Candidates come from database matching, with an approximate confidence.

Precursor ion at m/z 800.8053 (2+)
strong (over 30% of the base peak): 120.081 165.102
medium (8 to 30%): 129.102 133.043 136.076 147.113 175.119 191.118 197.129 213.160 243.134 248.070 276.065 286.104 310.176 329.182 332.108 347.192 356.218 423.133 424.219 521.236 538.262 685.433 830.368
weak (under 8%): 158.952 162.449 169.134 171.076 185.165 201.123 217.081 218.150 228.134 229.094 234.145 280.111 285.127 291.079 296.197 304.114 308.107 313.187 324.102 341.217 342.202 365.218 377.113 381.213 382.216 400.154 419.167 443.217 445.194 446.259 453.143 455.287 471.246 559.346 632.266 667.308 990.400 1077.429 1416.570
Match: FC(+57.02)DTSC(+57.02)YENNYK (99%)
Calculated mass: 1599.5970 Da
Precursor mass error: -0.6 ppm
Intensity explained: 47%
Bonds covered: 10 of 11
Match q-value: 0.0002
From protein: Methionine aminopeptidase 1 (MAP1, Q01662)
Location: 49-60
Species: Saccharomyces cerevisiae
Residues the ladder does not order: F1-C2
Marked peaks: 147.113 y1, 310.176 y2, 424.219 y3, 538.262 y4, 667.308 y5, 830.368 y6, 990.400 y7, 1077.429 y8, 308.107 b2, 423.133 b3, 129.102 y1-H2O, 521.236 y4-NH3, 280.111 a2, 286.104 int DTS-H2O, 304.114 int DTS, 377.113 int C(+57.02)DT, 453.143 int C(+57.02)YE, 120.081 imm. F, 133.043 imm. C(cam), 136.076 imm. Y

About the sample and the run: The sample comes from Saccharomyces cerevisiae. Baker's yeast strains (wild type, RPN4 deletion, and reduced-proteasome PRE1 promoter mutant) were exposed briefly to ethanol. The proteomes were compared to see how the ubiquitin-proteasome system and Rpn4 shape the ethanol stress response. Conditions of this sample: medium: YPD. The sample was digested using trypsin. The spectra were recorded on Q Exactive HF.